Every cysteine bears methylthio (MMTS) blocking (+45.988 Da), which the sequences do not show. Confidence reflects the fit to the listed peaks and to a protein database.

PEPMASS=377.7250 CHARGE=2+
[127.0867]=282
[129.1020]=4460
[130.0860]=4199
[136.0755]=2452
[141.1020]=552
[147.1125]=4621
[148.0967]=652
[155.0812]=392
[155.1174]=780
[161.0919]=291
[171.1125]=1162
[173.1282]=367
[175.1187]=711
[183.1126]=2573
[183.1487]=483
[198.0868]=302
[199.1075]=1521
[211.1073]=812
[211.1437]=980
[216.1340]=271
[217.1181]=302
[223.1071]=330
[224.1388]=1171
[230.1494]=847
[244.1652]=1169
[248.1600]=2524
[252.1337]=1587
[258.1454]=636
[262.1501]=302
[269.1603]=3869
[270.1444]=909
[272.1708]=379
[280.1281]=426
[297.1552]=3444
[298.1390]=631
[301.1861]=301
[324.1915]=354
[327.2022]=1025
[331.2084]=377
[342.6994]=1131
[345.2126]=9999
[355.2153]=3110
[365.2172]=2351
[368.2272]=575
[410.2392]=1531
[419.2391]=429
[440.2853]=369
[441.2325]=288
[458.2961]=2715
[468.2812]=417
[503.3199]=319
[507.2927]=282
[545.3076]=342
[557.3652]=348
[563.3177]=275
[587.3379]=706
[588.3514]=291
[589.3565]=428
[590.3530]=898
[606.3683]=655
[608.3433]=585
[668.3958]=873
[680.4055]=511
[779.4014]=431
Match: NT(-h2o)VIPTK
Match probability: 90%
Elemental formula: C34H59N9O10; Precursor error: -4.0 ppm; Share of listed intensity explained: 63%; Backbone bonds with an ion: 5 of 6; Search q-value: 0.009; Protein match: Uncharacterized protein (AXG93_4324s1140, A0A176VZV9); Location: 443-449; Measured neutral mass: 753.435 Da; Residues whose order the peaks leave open: N1-T2
Fragment assignments:
147.1125	y1
248.1600	y2
345.2126	y3
458.2961	y4
557.3652	y5
198.0868	b2
297.1552	b3
410.2392	b4
507.2927	b5
608.3433	b6
129.1020	y1-H2O
130.0860	y1-NH3
230.1494	y2-H2O
327.2022	y3-H2O
440.2853	y4-H2O
280.1281	b3-NH3
269.1603	a3
155.1174	internal T(-h2o)V-CO
171.1125	internal PT-CO
183.1126	internal T(-h2o)V
183.1487	internal IP-CO
199.1075	internal PT
211.1437	internal IP

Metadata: Sample origin: Marchantia polymorpha. The proteins were cleaved with trypsin. These are HCD spectra acquired on Orbitrap Exploris 480.